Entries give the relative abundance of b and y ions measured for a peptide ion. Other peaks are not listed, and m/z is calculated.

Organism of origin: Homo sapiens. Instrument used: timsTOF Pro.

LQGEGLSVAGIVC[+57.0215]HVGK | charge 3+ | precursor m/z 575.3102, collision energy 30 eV
#1 204.134 | 9 y2
#2 242.150 | 41 b2
#3 299.171 | 11 b3
#4 303.203 | 9 y3
#5 350.184 | 6 y6^2+
#6 406.726 | 14 y7^2+
#7 428.214 | 12 b4
#8 435.237 | 23 y8^2+
#9 440.262 | 27 y4
#10 470.755 | 32 y9^2+
#11 485.235 | 8 b5
#12 520.289 | 24 y10^2+
#13 563.805 | 11 y11^2+
#14 598.320 | 11 b6
#15 600.292 | 93 y5
#16 620.348 | 15 y12^2+
#17 648.858 | 24 y13^2+
#18 685.352 | 26 b7
#19 699.361 | 96 y6
#20 711.364 | 9 b14^2+
#21 713.380 | 7 y14^2+
#22 741.890 | 7 y15^2+
#23 784.420 | 6 b8
#24 789.409 | 9 b16^2+
#25 805.920 | 14 y16^2+
#26 812.445 | 22 y7
#27 855.457 | 5 b9
#28 869.466 | 100 y8
#29 912.479 | 16 b10
#30 940.503 | 43 y9
#31 1025.563 | 10 b11
#32 1039.572 | 10 y10
#33 1126.604 | 7 y11
#34 1296.709 | 6 y13

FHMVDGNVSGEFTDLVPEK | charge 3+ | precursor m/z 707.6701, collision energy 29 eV
#1 285.135 | 48 b2
#2 373.208 | 100 y3
#3 401.171 | 56 b7^2+
#4 401.221 | 26 y7^2+
#5 416.175 | 31 b3
#6 450.705 | 35 b8^2+
#7 472.277 | 49 y4
#8 474.755 | 39 y8^2+
#9 494.221 | 53 b9^2+
#10 515.244 | 37 b4
#11 522.732 | 24 b10^2+
#12 585.361 | 24 y5
#13 587.253 | 26 b11^2+
#14 611.304 | 26 y11^2+
#15 630.270 | 17 b5
#16 660.788 | 28 b12^2+
#17 660.838 | 7 y12^2+
#18 687.292 | 23 b6
#19 700.388 | 40 y6
#20 711.311 | 32 b13^2+
#21 768.825 | 27 b14^2+
#22 801.335 | 51 b7
#23 801.435 | 75 y7
#24 803.883 | 3 y15^2+
#25 825.367 | 45 b15^2+
#26 874.901 | 44 b16^2+
#27 900.403 | 45 b8
#28 948.504 | 19 y8
#29 987.435 | 30 b9
#30 987.467 | 10 y18^2+
#31 1044.457 | 27 b10
#32 1077.546 | 20 y9
#33 1134.568 | 21 y10
#34 1173.499 | 28 b11
#35 1221.600 | 17 y11
#36 1320.568 | 14 b12
#37 1649.726 | 18 b15

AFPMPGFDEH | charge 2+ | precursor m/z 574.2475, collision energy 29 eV
#1 219.113 | 26 b2
#2 285.119 | 26 y2
#3 316.166 | 23 b3
#4 400.146 | 17 y3
#5 544.259 | 16 b5
#6 547.215 | 31 y4
#7 604.236 | 53 y5
#8 701.289 | 100 y6
#9 832.329 | 26 y7
#10 929.382 | 38 y8

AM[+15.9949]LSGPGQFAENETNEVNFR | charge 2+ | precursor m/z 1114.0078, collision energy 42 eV
#1 322.187 | 49 y2
#2 332.164 | 44 b3
#3 419.196 | 62 b4
#4 436.230 | 100 y3
#5 476.217 | 36 b5
#6 535.299 | 71 y4
#7 573.270 | 56 b6
#8 630.292 | 35 b7
#9 664.341 | 44 y5
#10 758.350 | 30 b8
#11 778.384 | 35 y6
#12 879.432 | 40 y7
#13 905.419 | 66 b9
#14 976.456 | 31 b10
#15 1008.474 | 27 y8
#16 1105.498 | 36 b11
#17 1122.517 | 52 y9
#18 1251.560 | 22 y10
#19 1322.597 | 36 y11
#20 1469.666 | 22 y12
#21 1597.724 | 10 y13

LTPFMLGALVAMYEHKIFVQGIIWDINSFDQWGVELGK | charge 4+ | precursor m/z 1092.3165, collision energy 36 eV
#1 215.139 | 41 b2
#2 317.218 | 68 y3
#3 446.261 | 100 y4
#4 459.260 | 39 b4
#5 545.329 | 23 y5
#6 589.796 | 12 y10^2+
#7 590.301 | 17 b5
#8 602.351 | 51 y6
#9 633.312 | 22 y11^2+
#10 690.333 | 50 y12^2+
#11 703.385 | 69 b6
#12 746.875 | 30 y13^2+
#13 760.406 | 18 b7
#14 788.430 | 42 y7
#15 831.443 | 15 b8
#16 897.428 | 31 y15^2+
#17 901.970 | 30 b16^2+
#18 916.489 | 16 y8
#19 944.527 | 15 b9
#20 953.970 | 36 y16^2+
#21 1031.516 | 11 y9
#22 1039.023 | 83 y18^2+
#23 1145.610 | 35 b20^2+
#24 1152.587 | 36 y20^2+
#25 1178.584 | 25 y10
#26 1265.616 | 8 y11
#27 1607.770 | 28 y14

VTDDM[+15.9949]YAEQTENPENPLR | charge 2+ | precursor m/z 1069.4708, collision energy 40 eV
#1 385.256 | 42 y3
#2 499.299 | 56 y4
#3 578.213 | 48 b5
#4 725.394 | 42 y6
#5 741.276 | 14 b6
#6 812.313 | 33 b7
#7 839.437 | 64 y7
#8 941.356 | 36 b8
#9 968.480 | 74 y8
#10 1069.414 | 100 b9
#11 1069.527 | 22 y9
#12 1170.462 | 34 b10
#13 1326.628 | 22 y11